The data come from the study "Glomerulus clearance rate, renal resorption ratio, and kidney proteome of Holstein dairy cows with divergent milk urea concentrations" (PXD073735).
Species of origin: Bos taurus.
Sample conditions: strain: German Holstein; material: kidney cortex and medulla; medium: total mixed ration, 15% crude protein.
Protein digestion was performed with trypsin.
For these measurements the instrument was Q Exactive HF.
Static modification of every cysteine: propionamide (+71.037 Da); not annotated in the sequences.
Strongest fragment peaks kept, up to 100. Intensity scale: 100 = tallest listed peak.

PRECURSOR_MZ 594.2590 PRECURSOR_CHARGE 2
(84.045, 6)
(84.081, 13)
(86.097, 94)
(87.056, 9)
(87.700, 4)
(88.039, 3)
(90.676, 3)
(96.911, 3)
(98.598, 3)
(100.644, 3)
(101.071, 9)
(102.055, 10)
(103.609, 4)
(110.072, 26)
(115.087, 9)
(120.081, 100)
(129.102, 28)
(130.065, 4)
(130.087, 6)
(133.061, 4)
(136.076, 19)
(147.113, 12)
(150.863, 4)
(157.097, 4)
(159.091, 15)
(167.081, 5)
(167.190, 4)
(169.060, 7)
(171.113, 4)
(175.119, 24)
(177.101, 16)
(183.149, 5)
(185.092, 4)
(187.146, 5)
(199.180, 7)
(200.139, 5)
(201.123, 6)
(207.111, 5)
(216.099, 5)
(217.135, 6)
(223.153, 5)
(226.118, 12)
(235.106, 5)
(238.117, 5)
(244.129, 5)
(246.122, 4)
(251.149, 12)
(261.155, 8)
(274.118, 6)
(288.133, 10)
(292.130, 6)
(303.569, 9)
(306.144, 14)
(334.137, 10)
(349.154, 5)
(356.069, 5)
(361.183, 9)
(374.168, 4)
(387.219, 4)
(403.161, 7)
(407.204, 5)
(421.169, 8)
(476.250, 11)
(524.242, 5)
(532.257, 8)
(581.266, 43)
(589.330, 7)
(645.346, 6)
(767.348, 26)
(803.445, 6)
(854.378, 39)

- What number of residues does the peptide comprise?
  The peptide is 10 residues long.

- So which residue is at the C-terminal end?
  Arginine (R)

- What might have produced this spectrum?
  [+42.0106]-SGFSWGYGER, probability 0.99

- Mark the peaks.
  84.045: E-H2O immonium | 102.055: a1 | 120.081: F immonium | 136.076: Y immonium | 159.091: W immonium | 169.060: b2-H2O | 175.119: y1 | 207.111: internal FS-CO | 235.106: internal FS | 246.122: internal SW-CO | 274.118: internal SW | 292.130: internal GFS | 306.144: a3 | 334.137: b3 | 361.183: y3 | 403.161: b4-H2O | 421.169: b4 | 524.242: y4 | 581.266: y5 | 767.348: y6 | 854.378: y7